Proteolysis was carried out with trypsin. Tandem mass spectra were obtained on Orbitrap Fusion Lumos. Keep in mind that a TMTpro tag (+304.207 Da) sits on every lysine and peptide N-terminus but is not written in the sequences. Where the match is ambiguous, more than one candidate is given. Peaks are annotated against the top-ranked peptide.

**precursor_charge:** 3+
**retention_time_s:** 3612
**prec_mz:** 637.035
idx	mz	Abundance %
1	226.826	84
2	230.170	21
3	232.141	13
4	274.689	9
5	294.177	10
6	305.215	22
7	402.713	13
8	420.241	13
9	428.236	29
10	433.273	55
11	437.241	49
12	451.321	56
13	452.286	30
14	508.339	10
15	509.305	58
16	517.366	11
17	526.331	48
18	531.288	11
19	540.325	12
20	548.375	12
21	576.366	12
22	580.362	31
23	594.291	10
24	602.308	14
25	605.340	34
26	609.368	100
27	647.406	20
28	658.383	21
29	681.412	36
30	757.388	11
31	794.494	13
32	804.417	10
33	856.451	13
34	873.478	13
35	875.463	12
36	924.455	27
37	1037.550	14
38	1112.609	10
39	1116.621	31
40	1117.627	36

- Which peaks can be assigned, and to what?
  305.215 cleaved tag, 433.273 b1, 451.321 y1, 580.362 y2, 658.383 b4, 681.412 y3, 794.494 y4, 856.451 b6-NH3, 873.478 b6

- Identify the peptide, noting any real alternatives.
  QPGANTLELTEK, probability 99%

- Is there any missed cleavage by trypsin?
  There are none.

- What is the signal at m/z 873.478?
  That's b6 at m/z 873.478, in other words the first 6 residues (QPGANT), charge 1+.

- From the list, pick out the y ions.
  y1, y2, y3 and y4.